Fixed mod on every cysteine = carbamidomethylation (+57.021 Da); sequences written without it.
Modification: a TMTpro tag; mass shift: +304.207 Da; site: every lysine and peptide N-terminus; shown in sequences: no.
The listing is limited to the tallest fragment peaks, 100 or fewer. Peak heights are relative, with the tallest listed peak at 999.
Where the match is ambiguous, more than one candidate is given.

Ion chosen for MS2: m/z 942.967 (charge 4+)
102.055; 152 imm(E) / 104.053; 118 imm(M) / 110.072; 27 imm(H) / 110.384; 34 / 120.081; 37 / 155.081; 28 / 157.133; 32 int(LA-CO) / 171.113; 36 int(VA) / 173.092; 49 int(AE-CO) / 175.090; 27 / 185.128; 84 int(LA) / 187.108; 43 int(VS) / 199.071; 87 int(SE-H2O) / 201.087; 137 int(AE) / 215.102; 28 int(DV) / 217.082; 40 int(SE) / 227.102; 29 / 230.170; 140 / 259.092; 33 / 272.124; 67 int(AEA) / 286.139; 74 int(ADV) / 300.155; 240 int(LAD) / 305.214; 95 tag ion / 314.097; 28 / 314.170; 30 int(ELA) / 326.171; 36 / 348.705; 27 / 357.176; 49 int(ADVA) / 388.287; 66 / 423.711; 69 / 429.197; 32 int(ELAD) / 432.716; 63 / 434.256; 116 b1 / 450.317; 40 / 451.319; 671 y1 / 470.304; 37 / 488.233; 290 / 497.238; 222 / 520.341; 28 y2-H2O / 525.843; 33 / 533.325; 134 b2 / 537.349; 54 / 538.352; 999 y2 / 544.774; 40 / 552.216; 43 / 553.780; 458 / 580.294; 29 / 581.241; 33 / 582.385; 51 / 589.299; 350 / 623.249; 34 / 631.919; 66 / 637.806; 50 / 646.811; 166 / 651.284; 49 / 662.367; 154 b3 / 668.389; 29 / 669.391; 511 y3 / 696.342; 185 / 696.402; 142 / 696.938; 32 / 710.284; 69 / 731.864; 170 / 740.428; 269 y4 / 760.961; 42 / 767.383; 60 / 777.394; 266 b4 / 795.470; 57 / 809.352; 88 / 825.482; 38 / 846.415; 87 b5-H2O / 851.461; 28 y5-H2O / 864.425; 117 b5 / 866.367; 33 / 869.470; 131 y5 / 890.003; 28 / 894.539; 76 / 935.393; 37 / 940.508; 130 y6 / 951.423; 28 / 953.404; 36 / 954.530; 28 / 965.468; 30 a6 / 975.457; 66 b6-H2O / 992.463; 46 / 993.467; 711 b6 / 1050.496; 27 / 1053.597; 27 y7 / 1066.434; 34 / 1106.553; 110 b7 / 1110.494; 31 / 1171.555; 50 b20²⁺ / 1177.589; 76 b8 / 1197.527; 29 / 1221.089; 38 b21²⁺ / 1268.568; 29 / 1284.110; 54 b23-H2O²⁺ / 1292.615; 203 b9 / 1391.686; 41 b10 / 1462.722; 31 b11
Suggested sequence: EVEDSELADVAAVSAGNNHEVGSMIAEAMSK, 99%
Calculated monoisotopic mass: 3767.8479 Da; Cleavages seen: 20 of 30; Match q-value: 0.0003; Observed mass: 3767.839 Da

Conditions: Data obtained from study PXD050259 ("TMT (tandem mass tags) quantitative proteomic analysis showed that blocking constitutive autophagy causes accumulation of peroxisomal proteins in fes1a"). The biological material was derived from Arabidopsis thaliana. Sample conditions: material: seedlings; medium: MS solid medium. Proteins were proteolysed with trypsin. The mass spectrometer used was Q Exactive HF, with HCD as the fragmentation method.